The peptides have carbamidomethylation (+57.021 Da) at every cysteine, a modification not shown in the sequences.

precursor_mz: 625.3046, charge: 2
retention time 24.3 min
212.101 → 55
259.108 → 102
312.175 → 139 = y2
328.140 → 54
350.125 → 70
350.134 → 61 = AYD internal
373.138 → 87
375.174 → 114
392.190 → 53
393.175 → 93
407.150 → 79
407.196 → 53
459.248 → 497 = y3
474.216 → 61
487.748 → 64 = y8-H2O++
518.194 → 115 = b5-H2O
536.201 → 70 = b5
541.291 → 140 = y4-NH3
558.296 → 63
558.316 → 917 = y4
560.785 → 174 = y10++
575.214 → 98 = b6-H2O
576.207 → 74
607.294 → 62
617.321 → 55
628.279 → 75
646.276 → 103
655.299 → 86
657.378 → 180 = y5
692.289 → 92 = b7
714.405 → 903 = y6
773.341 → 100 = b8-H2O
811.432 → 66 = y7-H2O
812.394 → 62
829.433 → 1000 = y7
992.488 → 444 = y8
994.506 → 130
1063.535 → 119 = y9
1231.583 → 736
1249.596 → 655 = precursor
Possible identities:
1. EGAYDGVVFHR [99%]
Mods: none
Precursor mass error: +4.7 ppm
Matched intensity: 72%
Bonds covered: 9 of 10
Protein: Peptidyl-prolyl cis-trans isomerase (BruAb1_1099, Q57D44)
Protein's organism: Brucella abortus
Observed mass: 1248.595 Da
Stretches of unproven order: H10-R11

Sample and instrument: Sample organism: Brucella abortus. The sample: material: cell lysate; extract: Strep-tag affinity pull-down of MpcA (MagStrep XT beads). Cleavage enzyme: trypsin. Which instrument? timsTOF Pro.